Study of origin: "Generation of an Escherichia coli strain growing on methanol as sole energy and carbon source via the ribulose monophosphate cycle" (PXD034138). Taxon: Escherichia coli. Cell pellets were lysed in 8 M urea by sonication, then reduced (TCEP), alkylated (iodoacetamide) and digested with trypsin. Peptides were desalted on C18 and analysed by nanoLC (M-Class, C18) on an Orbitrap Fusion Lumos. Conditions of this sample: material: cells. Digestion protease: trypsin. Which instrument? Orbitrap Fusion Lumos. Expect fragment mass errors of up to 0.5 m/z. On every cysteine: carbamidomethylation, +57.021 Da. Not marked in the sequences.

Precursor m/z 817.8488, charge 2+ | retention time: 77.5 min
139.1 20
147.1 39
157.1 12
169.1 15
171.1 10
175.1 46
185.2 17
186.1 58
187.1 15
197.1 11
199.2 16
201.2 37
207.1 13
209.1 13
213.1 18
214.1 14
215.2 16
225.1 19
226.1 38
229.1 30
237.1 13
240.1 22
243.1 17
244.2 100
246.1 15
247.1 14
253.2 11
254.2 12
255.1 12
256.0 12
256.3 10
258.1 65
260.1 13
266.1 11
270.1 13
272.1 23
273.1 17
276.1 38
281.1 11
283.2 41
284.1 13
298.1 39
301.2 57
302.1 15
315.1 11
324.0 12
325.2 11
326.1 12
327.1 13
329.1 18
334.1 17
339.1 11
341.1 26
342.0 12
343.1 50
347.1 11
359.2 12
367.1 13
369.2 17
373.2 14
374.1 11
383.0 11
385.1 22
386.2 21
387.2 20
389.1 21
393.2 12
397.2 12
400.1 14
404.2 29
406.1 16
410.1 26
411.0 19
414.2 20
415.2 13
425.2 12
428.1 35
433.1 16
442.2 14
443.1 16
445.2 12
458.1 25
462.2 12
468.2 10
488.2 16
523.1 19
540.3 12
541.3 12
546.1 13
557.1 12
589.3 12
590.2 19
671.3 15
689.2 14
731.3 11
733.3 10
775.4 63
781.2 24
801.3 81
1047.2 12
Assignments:
m/z 147.1: y1 +K
m/z 244.2: y2 +P
m/z 404.2: y3 +C
m/z 590.2: y5 +SV
m/z 341.1: b2 +[Carbamyl]-CH
m/z 428.1: b3 +S
m/z 226.1: y2-18
m/z 410.1: b3-18
m/z 400.1: a3
Top candidate: [Carbamyl]-CHSIMNCVSVCPK, fair, 65%
Measured neutral mass: 1633.683 Da